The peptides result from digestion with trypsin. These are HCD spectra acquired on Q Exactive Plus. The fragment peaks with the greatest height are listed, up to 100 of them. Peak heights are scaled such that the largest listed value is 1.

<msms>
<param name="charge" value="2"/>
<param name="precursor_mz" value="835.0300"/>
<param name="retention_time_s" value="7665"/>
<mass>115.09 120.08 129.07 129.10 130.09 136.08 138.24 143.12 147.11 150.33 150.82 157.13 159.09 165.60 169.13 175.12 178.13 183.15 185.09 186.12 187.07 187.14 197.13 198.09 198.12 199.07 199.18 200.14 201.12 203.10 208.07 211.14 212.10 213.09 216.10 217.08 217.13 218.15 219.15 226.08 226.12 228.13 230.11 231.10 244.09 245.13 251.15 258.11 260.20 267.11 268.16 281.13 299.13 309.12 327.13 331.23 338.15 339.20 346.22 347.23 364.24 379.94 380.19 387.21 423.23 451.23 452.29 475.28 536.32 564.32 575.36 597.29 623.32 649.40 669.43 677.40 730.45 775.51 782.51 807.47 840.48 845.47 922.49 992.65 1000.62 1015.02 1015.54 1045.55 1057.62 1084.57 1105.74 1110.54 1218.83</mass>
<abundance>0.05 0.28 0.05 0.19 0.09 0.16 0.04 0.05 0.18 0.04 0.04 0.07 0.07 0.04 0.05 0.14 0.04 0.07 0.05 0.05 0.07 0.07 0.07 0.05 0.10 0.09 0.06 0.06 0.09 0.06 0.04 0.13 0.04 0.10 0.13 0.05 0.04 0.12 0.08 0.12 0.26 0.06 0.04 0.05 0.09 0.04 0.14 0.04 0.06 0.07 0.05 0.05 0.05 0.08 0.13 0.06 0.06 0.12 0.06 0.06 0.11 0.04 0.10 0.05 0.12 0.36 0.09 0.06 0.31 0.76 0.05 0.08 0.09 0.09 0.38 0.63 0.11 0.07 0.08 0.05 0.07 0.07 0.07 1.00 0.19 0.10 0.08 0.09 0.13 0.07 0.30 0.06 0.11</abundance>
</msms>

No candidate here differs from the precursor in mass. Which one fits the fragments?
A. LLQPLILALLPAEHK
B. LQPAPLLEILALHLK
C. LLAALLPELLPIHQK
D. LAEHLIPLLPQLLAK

D.

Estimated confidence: high
Ion assignments:
ion	m/z
y9	992.65
b5	564.32
b6	677.40
y6	669.43
b4	451.23
a5	536.32
y10	1105.74
internal PQ	226.12
y1-H2O	129.10
b9	1000.62
y1	147.11
internal HL	251.15
internal IP	211.14
internal LPQ	339.20
y2	218.15
a4	423.23
y11	1218.83
internal HLI	364.24
internal EHL	380.19
internal PQ-CO	198.12
internal LLPQ	452.29
a6	649.40
y1-NH3	130.09
y2-NH3	201.12
y7	782.51
internal IP-CO	183.15
internal EH	267.11
a2	157.13
y2-H2O	200.14
y3	331.23
internal AEH	338.15